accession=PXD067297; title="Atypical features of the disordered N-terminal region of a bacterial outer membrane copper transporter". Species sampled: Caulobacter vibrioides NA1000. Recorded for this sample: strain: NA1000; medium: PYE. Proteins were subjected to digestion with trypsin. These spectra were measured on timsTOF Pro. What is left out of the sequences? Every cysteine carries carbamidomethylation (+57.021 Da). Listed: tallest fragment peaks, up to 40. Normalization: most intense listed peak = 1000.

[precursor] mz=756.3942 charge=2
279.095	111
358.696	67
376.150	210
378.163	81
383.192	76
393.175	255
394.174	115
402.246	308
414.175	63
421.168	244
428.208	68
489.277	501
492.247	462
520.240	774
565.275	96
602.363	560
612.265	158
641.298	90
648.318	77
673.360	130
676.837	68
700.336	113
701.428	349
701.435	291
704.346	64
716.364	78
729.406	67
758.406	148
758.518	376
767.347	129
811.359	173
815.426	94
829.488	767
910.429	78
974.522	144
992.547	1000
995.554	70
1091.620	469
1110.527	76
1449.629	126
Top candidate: AADYVYQVISGAVR
Posterior probability: 99%
Could also be: none close
Modified residues: none
Chemical formula: C68H106N18O21
Theoretical neutral mass: 1510.7780 Da
Error: -2.7 ppm
Intensity explained: 68%
From protein: Hypoxia transcriptional regulator FixK (fixK, A0A0H3C6K6)
Protein positions: 41-54
Organism: Caulobacter vibrioides
Ions assigned: 279.095 int. DY | 378.163 int. DYV | 393.175 a4 | 402.246 y4 | 421.168 b4 | 489.277 y5 | 492.247 a5 | 520.240 b5 | 602.363 y6 | 676.837 y12-NH3++ | 701.428 y7 | 811.359 b7 | 829.488 y8 | 910.429 b8 | 992.547 y9 | 1091.620 y10